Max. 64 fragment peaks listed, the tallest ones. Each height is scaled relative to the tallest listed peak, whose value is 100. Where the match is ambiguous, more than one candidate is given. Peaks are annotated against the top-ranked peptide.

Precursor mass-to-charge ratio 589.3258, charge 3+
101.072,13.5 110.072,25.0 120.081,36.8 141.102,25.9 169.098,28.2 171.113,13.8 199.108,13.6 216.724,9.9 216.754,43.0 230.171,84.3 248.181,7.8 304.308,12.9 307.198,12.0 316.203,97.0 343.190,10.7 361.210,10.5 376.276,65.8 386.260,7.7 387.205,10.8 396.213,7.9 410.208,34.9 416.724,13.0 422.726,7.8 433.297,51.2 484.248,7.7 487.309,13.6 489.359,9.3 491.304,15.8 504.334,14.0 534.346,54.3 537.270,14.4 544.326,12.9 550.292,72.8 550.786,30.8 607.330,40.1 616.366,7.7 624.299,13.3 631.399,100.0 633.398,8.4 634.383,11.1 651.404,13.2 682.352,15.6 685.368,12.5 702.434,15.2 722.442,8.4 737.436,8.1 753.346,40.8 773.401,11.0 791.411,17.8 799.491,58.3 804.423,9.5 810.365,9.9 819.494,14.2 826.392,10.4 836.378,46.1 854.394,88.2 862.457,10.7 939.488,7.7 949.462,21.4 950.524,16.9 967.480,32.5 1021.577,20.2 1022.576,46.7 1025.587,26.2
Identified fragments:
631.399 y4
316.203 y4^2
854.394 b5
230.171 intact tag
376.276 y1
799.491 y6
534.346 y3
433.297 y2
836.378 b5-H2O
753.346 b4
120.081 Imm-F
967.480 b6
169.098 internal PA
141.102 internal PA-CO
949.462 b6-H2O
702.434 y5
537.270 b2
171.113 internal PT-CO
199.108 internal PT
624.299 b3
307.198 y4-H2O^2
939.488 a6
Assignment: (tmt)-C(cam)FSETIPAPTGK(tmt)
Estimated confidence: 99%
Matched intensity: 56%
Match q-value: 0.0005
Protein's organism: Rattus norvegicus
Measured neutral mass: 1764.956 Da
Residues the ladder does not order: C1-F2

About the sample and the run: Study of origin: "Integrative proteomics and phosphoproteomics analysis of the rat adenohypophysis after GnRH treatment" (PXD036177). Sample: Rattus norvegicus. Experimental condition: material: adenohypophysis; multiplexed conditions: negative control and GnRH (gonadorelin) treated. Digestion was done with trypsin. Instrument: Q Exactive HF (fragmentation by HCD).